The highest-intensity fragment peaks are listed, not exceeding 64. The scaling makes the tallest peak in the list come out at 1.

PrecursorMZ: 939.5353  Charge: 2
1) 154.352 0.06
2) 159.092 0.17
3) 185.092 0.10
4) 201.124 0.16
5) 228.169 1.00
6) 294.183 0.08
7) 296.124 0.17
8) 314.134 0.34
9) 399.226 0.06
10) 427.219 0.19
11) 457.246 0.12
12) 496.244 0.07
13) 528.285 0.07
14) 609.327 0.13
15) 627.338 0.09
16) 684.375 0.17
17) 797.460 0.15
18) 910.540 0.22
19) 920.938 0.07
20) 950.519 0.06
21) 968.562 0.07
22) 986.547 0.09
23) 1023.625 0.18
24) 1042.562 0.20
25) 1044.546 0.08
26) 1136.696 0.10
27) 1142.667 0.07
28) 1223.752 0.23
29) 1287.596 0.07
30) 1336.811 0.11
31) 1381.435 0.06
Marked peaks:
201.124	a2
294.183	y2
296.124	internal PSE-H2O
314.134	internal PSE
427.219	internal PSEI
457.246	y3
528.285	y4
627.338	internal PSEISI
684.375	y6
797.460	y7
910.540	y8
950.519	b9-H2O
1023.625	y9
1136.696	y10
1223.752	y11
1336.811	y12
Interpretation: EVPSEISILLLGVAYFK
ID confidence: 99%
Modifications: none
Calculated mass: 1877.0550 Da
Explained intensity: 52%
Backbone bonds with an ion: 10 of 16
Observed mass: 1877.056 Da
Order taken from the database: E1-E5, G12-V13, F16-K17

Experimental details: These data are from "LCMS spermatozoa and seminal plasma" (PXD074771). Taxon: Equus caballus. Paired proteomic comparison of seminal plasma and spermatozoa fractions obtained from the same ejaculates of adult stallions. The aim is to compare abundance-based functional specialization between the two semen compartments. Experimental condition: material: seminal plasma. enzyme=trypsin. These are HCD spectra acquired on Q Exactive HF.